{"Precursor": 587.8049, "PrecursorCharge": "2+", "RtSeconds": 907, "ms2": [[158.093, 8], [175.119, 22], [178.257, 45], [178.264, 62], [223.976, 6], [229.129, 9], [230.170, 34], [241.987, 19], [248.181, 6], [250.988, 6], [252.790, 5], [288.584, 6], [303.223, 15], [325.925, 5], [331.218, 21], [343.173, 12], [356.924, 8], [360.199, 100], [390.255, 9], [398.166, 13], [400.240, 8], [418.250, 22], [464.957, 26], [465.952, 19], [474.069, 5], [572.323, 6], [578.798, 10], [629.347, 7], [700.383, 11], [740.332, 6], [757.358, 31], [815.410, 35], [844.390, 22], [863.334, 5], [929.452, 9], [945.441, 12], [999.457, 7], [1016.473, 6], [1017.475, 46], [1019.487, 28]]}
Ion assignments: y1 +R 175.119, y4 +GGA 360.199, y9 757.358, y10 +S 844.390, b1 +(tmt)-T 331.218, b2 +S 418.250, b4 +PG 572.323, b5 +G 629.347, b6 +A 700.383, b7 +D 815.410, b9 +GG 929.452, y1-17 158.093, y2-17 229.129, y4-17 343.173, y9-17 740.332, b2-18 400.240, a1 303.223, a2 390.255, prec-18^2 578.798, int. PGGAD 398.166, cleaved tag 230.170
First choice: (tmt)-TSPGGADGGAR [very high]
Elemental formula: C44[13C]4H80N15[15N]O18 | Intensity explained: 56% | Source protein: Dishevelled-binding antagonist of beta-catenin 3 (A0A8C2L7K1) | Location: 271-281 | Organism: Cricetulus griseus | Neutral mass: 1173.595 Da

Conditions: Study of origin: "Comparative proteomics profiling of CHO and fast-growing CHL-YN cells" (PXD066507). The sample was sourced from Cricetulus griseus. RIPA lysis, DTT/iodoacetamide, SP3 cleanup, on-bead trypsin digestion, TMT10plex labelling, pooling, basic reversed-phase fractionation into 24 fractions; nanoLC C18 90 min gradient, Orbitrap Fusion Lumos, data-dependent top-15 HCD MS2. Sample details: tmt channels: CHO-K1-IgG cells, CHL-YN-IgG cells, lung tissue (triplicates); fraction: 23. The peptides come from proteins digested with trypsin. Which instrument and fragmentation? Orbitrap Fusion Lumos and HCD.